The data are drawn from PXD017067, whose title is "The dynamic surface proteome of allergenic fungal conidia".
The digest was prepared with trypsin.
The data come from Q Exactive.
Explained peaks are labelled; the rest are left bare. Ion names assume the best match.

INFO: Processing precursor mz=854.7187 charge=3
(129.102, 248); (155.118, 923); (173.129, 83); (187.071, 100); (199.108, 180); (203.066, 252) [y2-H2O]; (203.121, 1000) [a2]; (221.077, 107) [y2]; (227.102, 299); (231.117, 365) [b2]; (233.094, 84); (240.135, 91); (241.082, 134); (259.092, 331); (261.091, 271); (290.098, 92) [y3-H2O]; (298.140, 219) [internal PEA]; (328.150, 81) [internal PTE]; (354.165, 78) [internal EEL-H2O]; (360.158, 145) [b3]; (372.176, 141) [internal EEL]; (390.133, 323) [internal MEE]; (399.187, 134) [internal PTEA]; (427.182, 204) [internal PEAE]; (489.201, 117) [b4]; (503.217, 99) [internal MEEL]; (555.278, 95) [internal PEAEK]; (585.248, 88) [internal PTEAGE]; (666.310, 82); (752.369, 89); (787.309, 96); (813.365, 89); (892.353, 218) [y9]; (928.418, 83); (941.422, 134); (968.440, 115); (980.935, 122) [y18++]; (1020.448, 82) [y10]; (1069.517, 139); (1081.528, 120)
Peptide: VMEELPEAEKEEQKPTEAGESDS
Conf.: probable, 90%
Mods: none
Molecular formula: C105H168N26O46S
Cleavages seen: 7 of 22
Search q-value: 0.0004
Precursor neutral mass: 2561.134 Da
Termini: one end was not made by the enzyme
Residues the ladder does not order: V1-M2, P6-Q13, P15-S21, D22-S23